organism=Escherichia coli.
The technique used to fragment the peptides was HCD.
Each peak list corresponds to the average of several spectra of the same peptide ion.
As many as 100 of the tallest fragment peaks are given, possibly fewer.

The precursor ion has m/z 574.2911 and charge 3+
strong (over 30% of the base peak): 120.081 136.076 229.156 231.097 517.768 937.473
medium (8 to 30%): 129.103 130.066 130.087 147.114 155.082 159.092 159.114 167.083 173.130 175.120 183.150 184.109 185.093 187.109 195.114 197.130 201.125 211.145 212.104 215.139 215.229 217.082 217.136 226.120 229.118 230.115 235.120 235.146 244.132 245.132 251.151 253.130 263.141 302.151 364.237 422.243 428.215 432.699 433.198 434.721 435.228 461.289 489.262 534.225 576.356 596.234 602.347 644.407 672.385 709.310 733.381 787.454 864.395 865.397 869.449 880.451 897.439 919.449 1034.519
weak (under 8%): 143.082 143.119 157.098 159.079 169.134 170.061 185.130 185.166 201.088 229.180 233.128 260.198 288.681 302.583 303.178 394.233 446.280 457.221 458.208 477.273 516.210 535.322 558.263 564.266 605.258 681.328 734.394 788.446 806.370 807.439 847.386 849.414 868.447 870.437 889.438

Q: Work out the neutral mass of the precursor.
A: The expression (m/z − 1.00728) × 3 evaluates to 1719.851 Da.

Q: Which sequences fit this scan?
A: DGSTGRIPGFMLWGAR
Estimated probability: 99%
Not ruled out: none in contention

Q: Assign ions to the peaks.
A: 120.081 imm. F; 159.092 imm. W; 175.120 y1; 245.132 y4++; 303.178 y3; 489.262 y4; 517.768 y9++; 602.347 y5; 733.381 y6; 734.394 y6 M+1; 880.451 y7; 937.473 y8; 1034.519 y9

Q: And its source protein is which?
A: Fe(3+) dicitrate transport protein FecA (fecA, P13036), residues 705 to 720.

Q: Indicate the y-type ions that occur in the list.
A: y1, y3, y4, y5, y6, y7, y8 and y9.

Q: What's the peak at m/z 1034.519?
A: That peak, m/z 1034.519, is y9: the last 9 residues (PGFMLWGAR), charge 1+.